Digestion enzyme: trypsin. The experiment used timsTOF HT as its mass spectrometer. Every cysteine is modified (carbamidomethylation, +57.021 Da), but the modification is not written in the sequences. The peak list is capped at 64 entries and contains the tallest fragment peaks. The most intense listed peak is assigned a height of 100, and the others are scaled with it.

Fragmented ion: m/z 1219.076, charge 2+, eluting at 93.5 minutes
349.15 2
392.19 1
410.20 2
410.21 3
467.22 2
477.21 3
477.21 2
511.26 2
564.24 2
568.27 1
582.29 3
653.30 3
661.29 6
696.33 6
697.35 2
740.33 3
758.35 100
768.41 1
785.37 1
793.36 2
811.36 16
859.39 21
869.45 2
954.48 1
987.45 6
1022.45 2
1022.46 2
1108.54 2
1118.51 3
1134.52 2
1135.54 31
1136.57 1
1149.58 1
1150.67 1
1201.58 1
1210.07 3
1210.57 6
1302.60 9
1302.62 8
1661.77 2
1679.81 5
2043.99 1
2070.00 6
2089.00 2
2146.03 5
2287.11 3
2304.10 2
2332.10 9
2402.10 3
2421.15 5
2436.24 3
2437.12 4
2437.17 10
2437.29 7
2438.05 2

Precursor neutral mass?
Subtract 1.00728 from the m/z and multiply the result by 2: 2436.137 Da.

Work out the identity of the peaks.
349.15: y3 +GWS, 477.21: y4 +Q, 564.24: y5 +S, 661.29: y6 +P, 758.35: y7 +P, 859.39: y8 +T, 987.45: y9 +Q, 1134.52: y10 +F, 1302.62: y12 +PA, 582.29: b5, 696.33: b6 +N, 811.36: b7 +D, 1022.46: b9 +PN, 1135.54: b10 +L, 1679.81: b15, 2089.00: b19, 2146.03: b20 +G, 2332.10: b21 +W, 740.33: y7-H2O, 793.36: b7-H2O, 1118.51: b10-NH3, 1661.77: b15-H2O, 2304.10: a21, 1210.07: precursor-H2O 2+, 1210.57: precursor-NH3 2+, 653.30: int. PPSQGW

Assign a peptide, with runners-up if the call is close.
1) TYGFLNDPNLPAFQTPPSQGWS, 99%

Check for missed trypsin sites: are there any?
Zero missed sites.

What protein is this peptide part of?
Capsid and scaffold protein (A0A6M4B771, Pseudomonas phage), residues 207 to 228.